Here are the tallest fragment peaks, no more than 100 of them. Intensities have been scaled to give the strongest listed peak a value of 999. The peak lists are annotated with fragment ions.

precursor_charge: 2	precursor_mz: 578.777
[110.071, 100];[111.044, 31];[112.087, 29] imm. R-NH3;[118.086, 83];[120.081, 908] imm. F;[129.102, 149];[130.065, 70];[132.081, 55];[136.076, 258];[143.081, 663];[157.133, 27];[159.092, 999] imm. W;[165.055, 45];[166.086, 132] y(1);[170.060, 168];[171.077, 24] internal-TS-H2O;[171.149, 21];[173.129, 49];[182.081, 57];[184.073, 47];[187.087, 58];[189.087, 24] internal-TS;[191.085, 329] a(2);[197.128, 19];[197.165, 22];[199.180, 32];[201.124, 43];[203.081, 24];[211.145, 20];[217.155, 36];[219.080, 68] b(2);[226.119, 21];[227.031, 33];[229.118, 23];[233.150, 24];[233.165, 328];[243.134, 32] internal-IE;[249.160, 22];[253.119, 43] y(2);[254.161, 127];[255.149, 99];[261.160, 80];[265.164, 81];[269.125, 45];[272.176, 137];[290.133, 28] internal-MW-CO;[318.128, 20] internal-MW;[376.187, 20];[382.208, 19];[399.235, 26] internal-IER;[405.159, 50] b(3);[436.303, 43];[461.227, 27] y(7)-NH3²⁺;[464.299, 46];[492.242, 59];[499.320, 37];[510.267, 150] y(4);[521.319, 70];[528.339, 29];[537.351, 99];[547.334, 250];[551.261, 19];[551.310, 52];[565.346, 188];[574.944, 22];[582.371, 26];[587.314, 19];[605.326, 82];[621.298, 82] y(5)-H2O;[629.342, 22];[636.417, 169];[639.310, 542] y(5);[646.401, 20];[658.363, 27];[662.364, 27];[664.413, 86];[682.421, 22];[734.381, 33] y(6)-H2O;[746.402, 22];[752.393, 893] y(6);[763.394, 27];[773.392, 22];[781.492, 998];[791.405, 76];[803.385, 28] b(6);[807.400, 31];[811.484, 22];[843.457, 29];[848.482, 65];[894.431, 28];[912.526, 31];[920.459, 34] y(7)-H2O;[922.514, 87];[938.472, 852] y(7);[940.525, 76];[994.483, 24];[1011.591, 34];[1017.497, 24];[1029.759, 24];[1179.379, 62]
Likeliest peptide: SMWIERTSF
Chance of being right: 0.99
Other candidates: -
PTMs: none
Molecular formula: C52H77N13O15S
Calculated monoisotopic mass: 1155.5383 Da
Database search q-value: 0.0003
Observed mass: 1155.539 Da
Looks chimeric with: FLDPRPLTVV (2+), giving 118.086 -> y(1), 217.155 -> y(2), 261.160 -> b(2), 376.187 -> b(3), 528.339 -> y(5), 629.342 -> b(5), 781.492 -> y(7), 940.525 -> b(8)

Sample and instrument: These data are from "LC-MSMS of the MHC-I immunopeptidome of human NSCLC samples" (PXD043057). The specimen is from Homo sapiens. Sample details: material: lung tumor tissue; clinical group: non-small cell lung carcinoma; extract: MHC class I immunoprecipitation (W6/32), eluted peptides. Protease treatment was omitted before the peptides were measured. Data were collected on orbitrap.